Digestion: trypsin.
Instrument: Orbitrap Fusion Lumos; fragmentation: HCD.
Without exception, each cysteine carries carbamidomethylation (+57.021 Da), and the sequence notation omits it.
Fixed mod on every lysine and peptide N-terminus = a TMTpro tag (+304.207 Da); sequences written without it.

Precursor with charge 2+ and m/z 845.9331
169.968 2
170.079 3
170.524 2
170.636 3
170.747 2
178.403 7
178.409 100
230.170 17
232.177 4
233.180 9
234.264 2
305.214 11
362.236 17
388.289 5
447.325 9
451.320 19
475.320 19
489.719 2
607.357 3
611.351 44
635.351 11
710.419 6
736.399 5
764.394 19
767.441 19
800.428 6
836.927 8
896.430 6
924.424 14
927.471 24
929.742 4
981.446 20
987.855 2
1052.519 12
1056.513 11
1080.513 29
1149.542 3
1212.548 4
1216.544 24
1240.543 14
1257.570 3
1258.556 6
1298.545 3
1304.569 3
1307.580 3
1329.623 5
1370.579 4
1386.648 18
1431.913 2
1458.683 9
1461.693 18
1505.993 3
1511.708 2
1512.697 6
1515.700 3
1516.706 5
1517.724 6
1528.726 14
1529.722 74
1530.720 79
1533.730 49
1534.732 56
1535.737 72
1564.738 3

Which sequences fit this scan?
GICECGVCK (99%)

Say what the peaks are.
m/z 611.351: y2
m/z 1080.513: b7
m/z 927.471: y5
m/z 1216.544: y7
m/z 981.446: b6
m/z 767.441: y4
m/z 451.320: y1
m/z 475.320: b2
m/z 764.394: b4
m/z 362.236: b1
m/z 1240.543: b8
m/z 924.424: b5
m/z 1052.519: a7
m/z 1056.513: y6
m/z 305.214: whole tag
m/z 635.351: b3
m/z 447.325: a2
m/z 836.927: p-18^2
m/z 896.430: a5
m/z 710.419: y3
m/z 736.399: a4
m/z 1329.623: y8
m/z 1212.548: a8
m/z 607.357: a3

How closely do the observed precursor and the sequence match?
That is an error of +1.1 ppm, since the calculated m/z is 845.9322.